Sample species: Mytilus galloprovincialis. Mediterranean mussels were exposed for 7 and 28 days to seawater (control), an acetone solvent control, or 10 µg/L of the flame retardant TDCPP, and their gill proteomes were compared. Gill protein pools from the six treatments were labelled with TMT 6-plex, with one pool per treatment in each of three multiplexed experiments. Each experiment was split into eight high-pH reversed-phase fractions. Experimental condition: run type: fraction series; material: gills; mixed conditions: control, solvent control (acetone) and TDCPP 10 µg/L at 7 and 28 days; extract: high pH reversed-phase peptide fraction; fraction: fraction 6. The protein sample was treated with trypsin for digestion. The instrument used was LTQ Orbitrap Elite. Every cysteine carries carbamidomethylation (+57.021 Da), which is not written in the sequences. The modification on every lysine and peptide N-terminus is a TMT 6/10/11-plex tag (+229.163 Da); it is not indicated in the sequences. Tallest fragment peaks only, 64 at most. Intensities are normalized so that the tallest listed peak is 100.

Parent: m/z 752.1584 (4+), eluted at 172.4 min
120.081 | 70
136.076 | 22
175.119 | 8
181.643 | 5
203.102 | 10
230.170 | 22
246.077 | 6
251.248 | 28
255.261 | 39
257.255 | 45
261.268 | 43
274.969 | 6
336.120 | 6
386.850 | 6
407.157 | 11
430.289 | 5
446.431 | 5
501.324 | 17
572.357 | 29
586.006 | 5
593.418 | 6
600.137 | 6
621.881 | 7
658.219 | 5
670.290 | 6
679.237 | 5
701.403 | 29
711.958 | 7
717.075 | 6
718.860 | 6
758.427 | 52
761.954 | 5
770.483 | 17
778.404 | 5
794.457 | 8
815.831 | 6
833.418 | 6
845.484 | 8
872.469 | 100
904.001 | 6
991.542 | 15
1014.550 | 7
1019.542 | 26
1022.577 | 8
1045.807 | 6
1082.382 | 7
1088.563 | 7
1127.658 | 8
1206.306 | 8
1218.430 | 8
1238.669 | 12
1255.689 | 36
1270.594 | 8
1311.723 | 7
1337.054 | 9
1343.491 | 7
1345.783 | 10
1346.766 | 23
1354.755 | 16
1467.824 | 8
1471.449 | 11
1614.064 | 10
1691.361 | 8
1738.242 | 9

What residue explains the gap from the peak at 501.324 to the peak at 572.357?
Observed 71.033, residue mass 71.037, matched to alanine (A).

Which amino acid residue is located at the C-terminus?
R, that is, arginine.

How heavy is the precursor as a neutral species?
The expression (m/z − 1.00728) × 4 evaluates to 3004.604 Da.

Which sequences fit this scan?
LSAAEGNFLGDYALVENLEHTKR
Confidence: very high, 99%
Also possible: none close

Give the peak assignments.
120.081: imm. F; 136.076: imm. Y; 175.119: y1; 230.170: intact tag; 336.120: internal GDY; 407.157: internal GDYA; 430.289: b2; 501.324: b3; 572.357: b4; 701.403: b5; 758.427: b6; 770.483: y4; 872.469: b7; 991.542: a8; 1019.542: b8; 1238.669: y8-NH3; 1255.689: y8; 1354.755: y9; 1467.824: y10

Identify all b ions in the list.
b2, b3, b4, b5, b6, b7 and b8.

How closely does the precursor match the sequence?
By calculation the m/z is 752.1579, which means an error of +0.7 ppm.

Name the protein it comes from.
Dynein heavy chain, axonemal (MGAL_10B063050, A0A8B6DPS1), residues 3603 to 3625; number of other genes with the same peptide: 1.